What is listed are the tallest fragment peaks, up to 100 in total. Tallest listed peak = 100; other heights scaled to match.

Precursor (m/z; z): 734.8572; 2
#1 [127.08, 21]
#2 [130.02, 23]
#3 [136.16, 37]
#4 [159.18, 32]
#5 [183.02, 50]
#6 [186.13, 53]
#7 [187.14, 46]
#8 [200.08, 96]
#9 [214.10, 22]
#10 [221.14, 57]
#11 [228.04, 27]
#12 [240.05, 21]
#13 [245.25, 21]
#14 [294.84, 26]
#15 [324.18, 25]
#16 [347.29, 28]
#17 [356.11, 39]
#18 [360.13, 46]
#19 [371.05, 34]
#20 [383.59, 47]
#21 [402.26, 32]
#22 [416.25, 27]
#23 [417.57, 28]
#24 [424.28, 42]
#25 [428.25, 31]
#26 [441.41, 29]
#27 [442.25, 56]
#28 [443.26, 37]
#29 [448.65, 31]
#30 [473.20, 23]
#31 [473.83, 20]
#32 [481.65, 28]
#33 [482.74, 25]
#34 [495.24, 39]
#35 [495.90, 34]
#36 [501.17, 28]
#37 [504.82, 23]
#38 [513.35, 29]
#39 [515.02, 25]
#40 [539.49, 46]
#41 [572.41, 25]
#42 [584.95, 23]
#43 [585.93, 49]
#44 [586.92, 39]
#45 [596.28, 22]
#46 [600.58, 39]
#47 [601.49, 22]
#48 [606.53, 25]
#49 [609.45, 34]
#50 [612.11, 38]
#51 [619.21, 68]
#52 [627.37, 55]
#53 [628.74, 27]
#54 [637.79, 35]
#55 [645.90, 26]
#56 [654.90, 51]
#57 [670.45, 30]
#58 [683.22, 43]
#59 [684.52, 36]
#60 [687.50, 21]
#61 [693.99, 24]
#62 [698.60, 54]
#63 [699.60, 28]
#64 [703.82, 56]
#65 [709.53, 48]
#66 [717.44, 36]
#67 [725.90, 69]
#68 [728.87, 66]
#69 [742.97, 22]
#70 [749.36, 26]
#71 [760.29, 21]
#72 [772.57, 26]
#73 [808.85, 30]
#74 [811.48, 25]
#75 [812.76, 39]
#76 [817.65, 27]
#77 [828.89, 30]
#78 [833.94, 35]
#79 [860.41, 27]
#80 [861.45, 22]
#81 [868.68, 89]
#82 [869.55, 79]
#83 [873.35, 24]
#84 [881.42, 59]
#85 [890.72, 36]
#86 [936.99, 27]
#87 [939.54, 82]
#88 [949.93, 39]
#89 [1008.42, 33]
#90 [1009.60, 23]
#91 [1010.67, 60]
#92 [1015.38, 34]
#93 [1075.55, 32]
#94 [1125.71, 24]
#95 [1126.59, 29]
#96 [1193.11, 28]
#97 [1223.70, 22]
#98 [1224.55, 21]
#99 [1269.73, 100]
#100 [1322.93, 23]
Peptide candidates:
1. AQGSDAAGLAFDAFK [high]
Elemental formula: C65H97N17O22 | Calculated mass: 1467.6994 Da | Error: +0.3 ppm | Explained intensity: 22% | Bond coverage: 8 of 14 | Protein: Signal recognition particle receptor FtsY (ftsY, A0AAX3W9C2) | Taxon: Methylorubrum extorquens | Measured neutral mass: 1467.700 Da | Stretches of unproven order: A1-Q2, G3-S4, F11-K15
Peaks accounted for:
ion	m/z
y13	1269.73
b2	200.08
y8	868.68
y9	939.54
parent-H2O^2+	725.90
y10	1010.67
b5-NH3	442.25
y5	627.37
y6	698.60
b6-NH3	513.35
b5-H2O	441.41
y3-H2O	347.29
y7	811.48
y11	1125.71
b3-NH3	240.05

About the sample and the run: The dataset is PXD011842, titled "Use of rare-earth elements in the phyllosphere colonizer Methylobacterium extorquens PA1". The sample was prepared from Methylorubrum extorquens PA1. The sample: strain: PA1; material: bacterial cells; setting: in planta (Arabidopsis thaliana phyllosphere). The protease here was trypsin. The peptide ions were fragmented by HCD; the mass spectrometer was Orbitrap Fusion. MS2 resolution: low (0.5 m/z tolerance).